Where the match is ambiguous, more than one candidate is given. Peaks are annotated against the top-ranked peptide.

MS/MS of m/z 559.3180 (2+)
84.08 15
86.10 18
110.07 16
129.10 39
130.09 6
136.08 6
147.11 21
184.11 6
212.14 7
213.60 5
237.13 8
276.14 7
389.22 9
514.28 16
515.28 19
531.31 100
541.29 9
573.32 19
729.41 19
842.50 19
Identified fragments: K-NH3 immonium at 84.08; L/I immonium at 86.10; y1-H2O at 129.10; y1-NH3 at 130.09; y1 at 147.11; b2-CH4SO at 212.14; b2 at 276.14; b3 at 389.22; y5 at 573.32; y7 at 729.41; y8 at 842.50
Candidates, best first:
1. M[+15.9949]KIGVPTEVK (0.90)
Formula: C49H88N12O15S | Calculated monoisotopic mass: 1116.6213 Da | Explained intensity: 49% | Backbone bonds with an ion: 4 of 9 | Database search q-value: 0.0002 | Measured neutral mass: 1116.621 Da

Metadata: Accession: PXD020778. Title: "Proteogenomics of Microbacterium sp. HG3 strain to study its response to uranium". The biological source of the sample is Microbacterium sp. Proteolytic enzyme: trypsin. The mass spectrometer was Q Exactive HF.